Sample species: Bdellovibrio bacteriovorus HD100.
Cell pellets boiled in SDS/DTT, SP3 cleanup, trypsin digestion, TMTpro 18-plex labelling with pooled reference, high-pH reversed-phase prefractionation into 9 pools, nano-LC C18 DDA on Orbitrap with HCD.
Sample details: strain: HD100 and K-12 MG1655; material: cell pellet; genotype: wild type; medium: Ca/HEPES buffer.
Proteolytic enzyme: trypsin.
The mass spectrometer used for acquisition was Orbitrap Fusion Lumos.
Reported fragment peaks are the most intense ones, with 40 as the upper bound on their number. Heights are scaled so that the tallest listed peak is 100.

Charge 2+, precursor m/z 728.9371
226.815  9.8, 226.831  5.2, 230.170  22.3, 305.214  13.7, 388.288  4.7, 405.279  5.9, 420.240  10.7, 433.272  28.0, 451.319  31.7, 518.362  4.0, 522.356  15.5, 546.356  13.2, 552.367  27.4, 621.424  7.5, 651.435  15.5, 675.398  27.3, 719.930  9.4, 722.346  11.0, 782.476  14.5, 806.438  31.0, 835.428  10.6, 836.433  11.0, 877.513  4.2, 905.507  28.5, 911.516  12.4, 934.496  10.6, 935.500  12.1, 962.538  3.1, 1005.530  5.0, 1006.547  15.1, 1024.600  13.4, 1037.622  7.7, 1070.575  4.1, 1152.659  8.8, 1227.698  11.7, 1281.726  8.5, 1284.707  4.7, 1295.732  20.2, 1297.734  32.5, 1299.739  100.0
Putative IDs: {"(+304.21)-QLEMVTK(+304.21)": "99%"}
Mods: a TMTpro tag on the N-terminus and a TMTpro tag on K7; Monoisotopic mass: 1455.8616 Da; Precursor mass error: -1.4 ppm; Matched intensity: 47%; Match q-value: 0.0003; Protein match: Chromosome partition protein Smc (smc, Q6MNS9); Neutral mass: 1455.860 Da
Ions assigned:
226.815  9.8 [?], 226.831  5.2 [?], 230.170  22.3 [?], 305.214  13.7 [cleaved tag], 388.288  4.7 [?], 405.279  5.9 [a1], 420.240  10.7 [?], 433.272  28.0 [b1], 451.319  31.7 [y1], 518.362  4.0 [a2], 522.356  15.5 [?], 546.356  13.2 [b2], 552.367  27.4 [y2], 621.424  7.5 [?], 651.435  15.5 [y3], 675.398  27.3 [b3], 719.930  9.4 [p-H2O(2+)], 722.346  11.0 [?], 782.476  14.5 [y4], 806.438  31.0 [b4], 835.428  10.6 [?], 836.433  11.0 [?], 877.513  4.2 [a5], 905.507  28.5 [b5], 911.516  12.4 [y5], 934.496  10.6 [?], 935.500  12.1 [?], 962.538  3.1 [?], 1005.530  5.0 [?], 1006.547  15.1 [b6], 1024.600  13.4 [y6], 1037.622  7.7 [?], 1070.575  4.1 [?], 1152.659  8.8 [?], 1227.698  11.7 [?], 1281.726  8.5 [?], 1284.707  4.7 [?], 1295.732  20.2 [?], 1297.734  32.5 [?], 1299.739  100.0 [?]
Likely also present: (+304.21)-DGMNLVAK(+304.21), charge 2, m/z 728.43; its peaks: 522.356 y2 | 621.424 y3 | 722.346 b4 | 835.428 b5 | 934.496 b6 | 1005.530 b7